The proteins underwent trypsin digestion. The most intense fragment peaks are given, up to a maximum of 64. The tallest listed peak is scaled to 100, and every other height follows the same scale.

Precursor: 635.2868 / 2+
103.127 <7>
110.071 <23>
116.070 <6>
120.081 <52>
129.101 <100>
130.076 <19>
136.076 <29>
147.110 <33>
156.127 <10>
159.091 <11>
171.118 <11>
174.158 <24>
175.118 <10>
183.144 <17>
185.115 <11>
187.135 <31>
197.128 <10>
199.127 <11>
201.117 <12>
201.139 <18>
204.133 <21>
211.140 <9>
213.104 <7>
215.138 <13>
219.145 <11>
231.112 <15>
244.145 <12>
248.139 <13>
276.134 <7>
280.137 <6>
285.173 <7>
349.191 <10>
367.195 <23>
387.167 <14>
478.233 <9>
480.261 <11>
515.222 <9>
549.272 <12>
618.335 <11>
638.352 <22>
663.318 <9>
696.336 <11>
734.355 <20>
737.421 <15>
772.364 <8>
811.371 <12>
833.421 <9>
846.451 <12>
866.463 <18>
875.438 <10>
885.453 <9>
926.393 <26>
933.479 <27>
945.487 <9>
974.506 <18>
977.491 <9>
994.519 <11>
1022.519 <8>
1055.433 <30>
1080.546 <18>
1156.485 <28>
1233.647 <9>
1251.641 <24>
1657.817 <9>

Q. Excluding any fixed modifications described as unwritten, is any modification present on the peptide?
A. No reportable modification.

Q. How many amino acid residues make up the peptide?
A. The peptide is 11 residues long.

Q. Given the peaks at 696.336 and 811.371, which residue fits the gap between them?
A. They sit 115.035 apart, and that matches aspartate (D) (residue mass 115.027).

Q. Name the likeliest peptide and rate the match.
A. ITEDDFAEMAK - confident, 99%

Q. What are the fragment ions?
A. immonium F (120.081), y1-H2O (129.101), y1 (147.110), b2-H2O (197.128), b2 (215.138), y3 (349.191), y4 (478.233), y5 (549.272), y6 (696.336), y7 (811.371), y8 (926.393), y9 (1055.433), y10 (1156.485)

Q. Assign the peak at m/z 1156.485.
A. m/z: 1156.485 | Ion: y10 | Description: the last 10 residues (TEDDFAEMAK), charge 1+